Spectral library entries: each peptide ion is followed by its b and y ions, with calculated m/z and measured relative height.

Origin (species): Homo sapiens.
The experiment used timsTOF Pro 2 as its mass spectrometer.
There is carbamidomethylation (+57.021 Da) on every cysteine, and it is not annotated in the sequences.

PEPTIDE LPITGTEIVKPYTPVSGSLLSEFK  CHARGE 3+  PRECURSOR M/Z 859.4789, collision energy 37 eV
{324.228, 48} (b3)
{482.297, 59} (b5)
{510.256, 100} (y4)
{575.348, 49} (b11++)
{582.319, 54} (y11++)
{583.345, 64} (b6)
{623.340, 77} (y5)
{656.879, 35} (b12++)
{707.403, 48} (b13++)
{712.388, 60} (b7)
{762.901, 38} (y14++)
{805.464, 30} (b15++)
{825.472, 66} (b8)
{826.948, 37} (y15++)
{877.490, 56} (b17++)
{880.477, 56} (y8)
{921.006, 86} (b18++)
{924.540, 14} (b9)
{967.509, 38} (y9)
{977.548, 68} (b19++)
{1034.090, 32} (b20++)
{1052.635, 36} (b10)
{1066.578, 38} (y10)
{1076.580, 41} (y20++)
{1127.104, 14} (y21++)
{1163.631, 4} (y11)
{1524.794, 16} (y14)

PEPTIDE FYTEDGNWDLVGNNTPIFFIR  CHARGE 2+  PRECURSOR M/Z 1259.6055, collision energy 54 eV
{435.271, 84} (y3)
{541.229, 26} (b4)
{582.340, 75} (y4)
{656.256, 100} (b5)
{792.477, 5} (y6)
{1007.567, 14} (y8)
{1121.610, 72} (y9)
{1128.427, 11} (b9)
{1178.632, 87} (y10)
{1277.700, 20} (y11)
{1340.579, 34} (b11)

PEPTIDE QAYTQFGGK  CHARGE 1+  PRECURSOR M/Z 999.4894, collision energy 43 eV
{408.224, 58} (y4)
{536.283, 67} (y5)
{637.330, 100} (y6)
{800.394, 50} (y7)
{871.431, 53} (y8)

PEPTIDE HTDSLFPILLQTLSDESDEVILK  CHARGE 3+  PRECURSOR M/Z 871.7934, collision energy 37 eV
{512.777, 100} (b9++)
{911.462, 79} (b8)
{1024.546, 65} (b9)
{1134.552, 26} (y10)
{1137.630, 63} (b10)
{1247.637, 71} (y11)
{1348.684, 77} (y12)

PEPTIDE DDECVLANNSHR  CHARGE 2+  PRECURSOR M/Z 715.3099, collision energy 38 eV
{312.178, 94} (y2)
{360.104, 100} (b3)
{619.203, 84} (b5)
{627.296, 50} (y5)
{698.333, 59} (y6)
{811.417, 83} (y7)
{910.485, 37} (y8)

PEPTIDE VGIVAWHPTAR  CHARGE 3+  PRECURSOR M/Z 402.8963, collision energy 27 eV
{270.181, 30} (b3)
{384.201, 52} (y6++)
{444.257, 100} (y4)
{469.254, 55} (y8++)
{581.315, 47} (y5)
{767.395, 36} (y6)
{838.432, 30} (y7)
{937.500, 36} (y8)

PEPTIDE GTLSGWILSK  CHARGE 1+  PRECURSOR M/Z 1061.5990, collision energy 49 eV
{460.313, 11} (y4)
{602.293, 92} (b6)
{646.392, 51} (y5)
{703.414, 73} (y6)
{715.377, 64} (b7)
{790.446, 61} (y7)
{828.461, 100} (b8)
{903.530, 94} (y8)
{915.493, 20} (b9)

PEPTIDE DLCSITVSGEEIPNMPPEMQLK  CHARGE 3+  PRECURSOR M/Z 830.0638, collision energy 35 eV
{421.726, 100} (y7++)
{589.265, 47} (b5)
{592.794, 79} (y10++)
{649.336, 42} (y11++)
{789.381, 38} (b7)
{842.444, 69} (y7)
{1062.477, 26} (b10)
{1087.527, 33} (y9)
{1184.580, 43} (y10)
{1191.520, 45} (b11)

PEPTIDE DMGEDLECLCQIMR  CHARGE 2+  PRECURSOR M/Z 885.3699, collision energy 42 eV
{247.075, 35} (b2)
{304.096, 56} (b3)
{306.159, 33} (y2)
{419.243, 45} (y3)
{433.139, 23} (b4)
{547.302, 41} (y4)
{548.166, 62} (b5)
{661.250, 100} (b6)
{707.333, 34} (y5)
{790.292, 48} (b7)
{820.417, 33} (y6)
{950.323, 17} (b8)
{980.447, 60} (y7)
{1063.407, 30} (b9)
{1109.490, 100} (y8)
{1222.574, 13} (y9)
{1223.438, 30} (b10)
{1337.601, 29} (y10)
{1464.580, 17} (b12)
{1466.644, 15} (y11)
{1523.665, 25} (y12)

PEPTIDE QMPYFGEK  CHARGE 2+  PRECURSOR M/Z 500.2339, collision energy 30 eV
{333.177, 58} (y3)
{357.159, 57} (b3)
{480.245, 100} (y4)
{643.309, 71} (y5)
{724.312, 27} (b6)
{740.361, 77} (y6)

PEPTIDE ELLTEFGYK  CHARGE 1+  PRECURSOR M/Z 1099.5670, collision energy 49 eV
{243.134, 67} (b2)
{367.198, 88} (y3)
{514.266, 44} (y4)
{586.308, 100} (b5)
{643.309, 28} (y5)
{733.377, 43} (b6)
{790.398, 42} (b7)
{857.440, 37} (y7)
{953.461, 24} (b8)

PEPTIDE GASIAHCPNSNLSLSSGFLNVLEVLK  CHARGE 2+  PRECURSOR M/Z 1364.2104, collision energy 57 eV
{359.265, 100} (y3)
{488.308, 75} (y4)
{601.392, 72} (y5)
{697.309, 73} (b7)
{814.503, 27} (y7)
{927.587, 54} (y8)